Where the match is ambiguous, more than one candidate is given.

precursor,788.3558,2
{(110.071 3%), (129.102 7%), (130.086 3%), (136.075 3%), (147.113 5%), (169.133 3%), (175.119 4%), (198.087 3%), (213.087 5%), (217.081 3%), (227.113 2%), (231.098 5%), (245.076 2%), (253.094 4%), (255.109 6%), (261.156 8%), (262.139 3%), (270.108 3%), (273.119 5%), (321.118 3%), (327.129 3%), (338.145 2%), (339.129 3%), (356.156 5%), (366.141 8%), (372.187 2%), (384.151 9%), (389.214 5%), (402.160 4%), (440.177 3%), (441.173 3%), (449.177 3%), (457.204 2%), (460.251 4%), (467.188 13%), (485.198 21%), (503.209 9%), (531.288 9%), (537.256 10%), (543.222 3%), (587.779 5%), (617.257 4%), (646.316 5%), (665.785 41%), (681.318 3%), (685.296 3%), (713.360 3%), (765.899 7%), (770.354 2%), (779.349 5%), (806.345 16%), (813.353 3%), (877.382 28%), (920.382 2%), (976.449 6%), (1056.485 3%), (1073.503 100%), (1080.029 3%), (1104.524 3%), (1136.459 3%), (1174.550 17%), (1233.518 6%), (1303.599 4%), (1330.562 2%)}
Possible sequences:
1) GGGTETPVAC(+57.02)DAAQGGK 99%
Mods: carbamidomethylation on C10
Elemental formula: C62H102N20O26S
Theoretical neutral mass: 1574.6995 Da
Explained intensity: 65%
Protein: Biogenesis of lysosome-related organelles complex 1 subunit 5 (Bloc1s5, Q8R015)
Location: 3-19
Species: Mus musculus
Termini: one end was not made by the enzyme
Stretches of unproven order: G1-T4
Annotation: y1-H2O at 129.102, y1-NH3 at 130.086, y1 at 147.113, int(TE-H2O) at 213.087, int(TE) at 231.098, b4-H2O at 255.109, y3 at 261.156, b4 at 273.119, y4-NH3 at 372.187, b5-H2O at 384.151, y4 at 389.214, b5 at 402.160, y5 at 460.251, b6-H2O at 485.198, b6 at 503.209, y6 at 531.288, y11^2 at 537.256, int(PVAC(+57.02)D) at 543.222, y12^2 at 587.779, y7 at 646.316, b8-H2O at 681.318, p-H2O^2 at 779.349, y8 at 806.345, y9 at 877.382, y10 at 976.449, y11-NH3 at 1056.485, y11 at 1073.503, y12 at 1174.550, y13 at 1303.599

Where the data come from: This sample is of Mus musculus origin. Sample details: strain: Min6; material: pancreatic beta cell line cells; treatment: anti-Flag pull-down; extract: Flag immunoprecipitation eluate. Proteolytic enzyme: trypsin. Tandem mass spectra were obtained on Orbitrap Fusion Lumos by means of HCD fragmentation.